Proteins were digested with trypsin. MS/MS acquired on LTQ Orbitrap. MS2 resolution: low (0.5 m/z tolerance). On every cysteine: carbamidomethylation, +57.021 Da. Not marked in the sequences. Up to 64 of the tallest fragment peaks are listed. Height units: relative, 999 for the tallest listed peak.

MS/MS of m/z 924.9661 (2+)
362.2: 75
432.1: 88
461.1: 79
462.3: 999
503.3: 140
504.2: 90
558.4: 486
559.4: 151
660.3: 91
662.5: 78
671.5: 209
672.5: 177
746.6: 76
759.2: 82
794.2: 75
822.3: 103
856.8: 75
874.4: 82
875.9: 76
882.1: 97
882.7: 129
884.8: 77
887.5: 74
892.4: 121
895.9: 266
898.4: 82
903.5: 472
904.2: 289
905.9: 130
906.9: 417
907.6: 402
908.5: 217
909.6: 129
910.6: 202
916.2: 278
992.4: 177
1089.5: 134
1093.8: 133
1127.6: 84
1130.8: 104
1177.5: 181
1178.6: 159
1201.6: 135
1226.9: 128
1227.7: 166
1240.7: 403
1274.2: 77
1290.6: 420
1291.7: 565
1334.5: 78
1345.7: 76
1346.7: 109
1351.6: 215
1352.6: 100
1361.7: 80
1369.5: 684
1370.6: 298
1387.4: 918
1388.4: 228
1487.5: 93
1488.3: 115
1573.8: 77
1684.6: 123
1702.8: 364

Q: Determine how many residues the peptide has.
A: It has 16 residues.

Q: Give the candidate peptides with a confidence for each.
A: NMDTFFTDQSSIPLVK(+6.02) (almost certain, 99%)

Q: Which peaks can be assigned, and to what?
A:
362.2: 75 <none>
432.1: 88 <none>
461.1: 79 <none>
462.3: 999 <y4>
503.3: 140 <none>
504.2: 90 <none>
558.4: 486 <y5-NH3>
559.4: 151 <y5-NH3 iso1>
660.3: 91 <none>
662.5: 78 <y6>
671.5: 209 <none>
672.5: 177 <none>
746.6: 76 <none>
759.2: 82 <none>
794.2: 75 <none>
822.3: 103 <none>
856.8: 75 <none>
874.4: 82 <none>
875.9: 76 <none>
882.1: 97 <none>
882.7: 129 <none>
884.8: 77 <none>
887.5: 74 <none>
892.4: 121 <none>
895.9: 266 <none>
898.4: 82 <none>
903.5: 472 <none>
904.2: 289 <none>
905.9: 130 <none>
906.9: 417 <none>
907.6: 402 <none>
908.5: 217 <none>
909.6: 129 <none>
910.6: 202 <none>
916.2: 278 <parent-H2O²⁺>
992.4: 177 <y9>
1089.5: 134 <none>
1093.8: 133 <none>
1127.6: 84 <none>
1130.8: 104 <none>
1177.5: 181 <none>
1178.6: 159 <none>
1201.6: 135 <none>
1226.9: 128 <none>
1227.7: 166 <none>
1240.7: 403 <y11>
1274.2: 77 <b11>
1290.6: 420 <none>
1291.7: 565 <none>
1334.5: 78 <none>
1345.7: 76 <none>
1346.7: 109 <none>
1351.6: 215 <none>
1352.6: 100 <none>
1361.7: 80 <none>
1369.5: 684 <b12-H2O>
1370.6: 298 <b12-H2O iso1>
1387.4: 918 <b12 or y12>
1388.4: 228 <none>
1487.5: 93 <none>
1488.3: 115 <none>
1573.8: 77 <none>
1684.6: 123 <none>
1702.8: 364 <none>